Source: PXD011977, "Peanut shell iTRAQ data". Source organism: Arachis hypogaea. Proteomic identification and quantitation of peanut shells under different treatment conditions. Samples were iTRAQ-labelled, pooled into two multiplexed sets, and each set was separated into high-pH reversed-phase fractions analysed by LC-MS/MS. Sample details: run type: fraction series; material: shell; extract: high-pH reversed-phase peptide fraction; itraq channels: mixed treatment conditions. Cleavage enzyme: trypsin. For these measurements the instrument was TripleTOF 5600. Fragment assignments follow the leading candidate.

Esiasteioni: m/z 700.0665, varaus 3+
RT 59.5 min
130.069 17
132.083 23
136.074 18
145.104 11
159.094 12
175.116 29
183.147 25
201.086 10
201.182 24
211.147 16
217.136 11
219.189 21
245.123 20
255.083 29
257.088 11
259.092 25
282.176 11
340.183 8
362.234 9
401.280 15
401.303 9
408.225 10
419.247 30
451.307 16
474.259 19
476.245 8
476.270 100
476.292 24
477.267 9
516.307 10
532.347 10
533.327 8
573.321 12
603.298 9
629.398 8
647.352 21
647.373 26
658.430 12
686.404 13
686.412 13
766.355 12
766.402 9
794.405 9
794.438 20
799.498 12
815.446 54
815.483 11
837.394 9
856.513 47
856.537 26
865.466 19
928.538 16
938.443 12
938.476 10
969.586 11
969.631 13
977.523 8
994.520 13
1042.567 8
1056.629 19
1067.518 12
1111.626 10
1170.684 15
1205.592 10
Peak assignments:
175.12: y1
340.18: PLE internal
362.23: b1
401.28: y3
476.27: b2
476.29: y9-H2O++
516.31: y4
573.32: b3
629.40: y5
686.41: b4
799.50: y7
815.45: b5
856.51: y8
928.54: b6
969.59: y9
1042.57: b7
1056.63: y10
1170.68: y11
Proposed sequence: (+304.21)-GNPLELNSIGGLLDLLR
Confidence: 99%
Mods: an iTRAQ 8-plex tag on the N-terminus
Elemental formula: C86[13C]7H160N25[15N]O28
Calculated monoisotopic mass: 2097.2101 Da
Mass error: -15.4 ppm
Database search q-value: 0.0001
Source protein: Tubulin--tyrosine ligase-like protein 12 SET-like domain-containing protein (Ahy_B03g065413, A0A445A1I9)